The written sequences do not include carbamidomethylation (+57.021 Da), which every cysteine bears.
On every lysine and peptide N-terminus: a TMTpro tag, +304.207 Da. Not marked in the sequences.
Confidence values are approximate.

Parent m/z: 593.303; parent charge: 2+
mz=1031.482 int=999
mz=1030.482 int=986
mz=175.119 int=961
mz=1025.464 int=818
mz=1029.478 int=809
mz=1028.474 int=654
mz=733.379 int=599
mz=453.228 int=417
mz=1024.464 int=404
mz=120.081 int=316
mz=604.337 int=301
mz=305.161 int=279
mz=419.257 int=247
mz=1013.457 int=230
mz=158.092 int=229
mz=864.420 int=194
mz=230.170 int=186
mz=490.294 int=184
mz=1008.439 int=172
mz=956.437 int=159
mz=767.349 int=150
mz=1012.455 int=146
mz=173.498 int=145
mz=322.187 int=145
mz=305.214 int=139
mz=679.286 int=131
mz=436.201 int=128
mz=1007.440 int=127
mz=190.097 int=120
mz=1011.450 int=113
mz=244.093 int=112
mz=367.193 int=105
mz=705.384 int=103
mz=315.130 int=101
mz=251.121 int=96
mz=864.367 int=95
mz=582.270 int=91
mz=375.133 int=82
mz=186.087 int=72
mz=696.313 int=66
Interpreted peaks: F immonium (120.081), y1-NH3 (158.092), y1 (175.119), y2-NH3 (305.161), cleaved tag (305.214), internal-ANE (315.130), y2 (322.187), internal-NEM (375.133), b1 (419.257), y3-NH3 (436.201), y3 (453.228), b2 (490.294), y4 (582.270), b3 (604.337), y5-NH3 (679.286), y5 (696.313), a4 (705.384), b4 (733.379), y6 (767.349), b5 (864.420)
Possible peptides:
1) NANEMFR - 99%
PTMs: only the fixed ones; Intensity explained: 43%; Precursor neutral mass: 1184.591 Da

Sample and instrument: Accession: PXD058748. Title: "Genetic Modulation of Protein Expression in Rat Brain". Sampled organism(s): Rattus norvegicus. The digestion used trypsin. Fragmentation: HCD; instrument: Orbitrap Fusion.